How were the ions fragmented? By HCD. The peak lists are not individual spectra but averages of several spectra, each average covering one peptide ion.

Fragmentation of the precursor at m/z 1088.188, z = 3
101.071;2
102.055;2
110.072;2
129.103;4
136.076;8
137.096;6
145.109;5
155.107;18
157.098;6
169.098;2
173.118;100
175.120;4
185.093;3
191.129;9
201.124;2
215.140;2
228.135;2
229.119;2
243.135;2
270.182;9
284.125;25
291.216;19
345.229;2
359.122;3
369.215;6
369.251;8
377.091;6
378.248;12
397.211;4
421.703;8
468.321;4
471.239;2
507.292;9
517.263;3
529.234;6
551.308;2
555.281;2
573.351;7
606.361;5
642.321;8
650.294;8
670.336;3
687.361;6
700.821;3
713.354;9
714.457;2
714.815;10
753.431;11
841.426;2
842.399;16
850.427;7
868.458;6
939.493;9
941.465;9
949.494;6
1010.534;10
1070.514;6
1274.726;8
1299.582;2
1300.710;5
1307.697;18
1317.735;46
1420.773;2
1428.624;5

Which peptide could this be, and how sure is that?
1. (itraq4)-SHC(cam)IAEVENDEMPADLPSLAADFVESK(itraq4) [almost certain, 99%]

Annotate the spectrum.
y(1) (291.22), y(2) (378.25), y(3) (507.29), y(4) (606.36), y(5) (753.43), y(6) (868.46), y(7) (939.49), y(8) (1010.53), y(11) (1307.70), b(3) (529.23), b(4) (642.32), b(5) (713.35), b(6) (842.40), b(6)(2+) (421.70), b(7) (941.47), b(7)(2+) (471.24), b(8) (1070.51), b(10) (1299.58), b(10)(2+) (650.29), b(11) (1428.62), b(11)(2+) (714.82), internal-PAD (284.13), internal-END (359.12), internal-PSLA (369.22), internal-PADL (397.21), internal-PSLAAD (555.28), E immonium (102.06), H immonium (110.07), intact tag (145.11)